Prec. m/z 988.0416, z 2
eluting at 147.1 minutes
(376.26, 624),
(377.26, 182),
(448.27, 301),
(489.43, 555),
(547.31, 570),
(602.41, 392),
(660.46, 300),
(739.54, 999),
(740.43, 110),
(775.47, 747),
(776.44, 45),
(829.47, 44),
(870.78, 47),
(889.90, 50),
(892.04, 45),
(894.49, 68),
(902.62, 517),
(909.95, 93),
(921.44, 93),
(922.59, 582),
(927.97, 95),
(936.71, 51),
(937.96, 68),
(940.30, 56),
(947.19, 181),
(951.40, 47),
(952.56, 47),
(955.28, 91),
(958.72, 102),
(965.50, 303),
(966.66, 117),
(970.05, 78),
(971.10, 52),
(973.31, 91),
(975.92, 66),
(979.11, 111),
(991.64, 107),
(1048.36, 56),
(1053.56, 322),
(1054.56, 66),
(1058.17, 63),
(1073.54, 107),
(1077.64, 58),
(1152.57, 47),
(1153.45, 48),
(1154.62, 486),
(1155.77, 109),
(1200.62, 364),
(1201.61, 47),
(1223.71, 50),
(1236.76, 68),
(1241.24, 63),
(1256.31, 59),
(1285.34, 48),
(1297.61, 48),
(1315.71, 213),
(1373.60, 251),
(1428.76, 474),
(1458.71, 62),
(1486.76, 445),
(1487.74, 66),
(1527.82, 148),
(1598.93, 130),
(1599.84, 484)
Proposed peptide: [+229.1629]-FAVLDFC[+47.9847]YHLLK[+229.1629] (0.90)
Molecular formula: C88[13C]8H145N17[15N]2O23S
Theoretical neutral mass: 1974.0691 Da
Share of listed intensity explained: 76%
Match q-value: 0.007
Protein: Cytoplasmic FMR1-interacting protein 1 (CYFIP1, Q7L576)
Stretches of unproven order: none
Labelled peaks: 376.26 -> y1 | 489.43 -> y2 | 602.41 -> y3 | 739.54 -> y4 | 902.62 -> y5 | 1053.56 -> y6 | 1200.62 -> y7 | 1315.71 -> y8 | 1428.76 -> y9 | 1527.82 -> y10 | 1598.93 -> y11 | 377.26 -> b1 | 448.27 -> b2 | 547.31 -> b3 | 660.46 -> b4 | 775.47 -> b5 | 922.59 -> b6 | 1073.54 -> b7 | 1236.76 -> b8 | 1373.60 -> b9 | 1486.76 -> b10 | 1599.84 -> b11 | 1297.61 -> y8-H2O | 894.49 -> a6 | 1458.71 -> a10 | 979.11 -> p-H2O++ | 740.43 -> y4 M+1 | 776.44 -> b5 M+1 | 1054.56 -> y6 M+1 | 1201.61 -> y7 M+1 | 1487.74 -> b10 M+1

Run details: The sample derives from Homo sapiens. The digesting enzyme was trypsin. MS instrument: Orbitrap Fusion Lumos | fragmentation: CID. The fragment scans are low resolution (about ±0.5 m/z).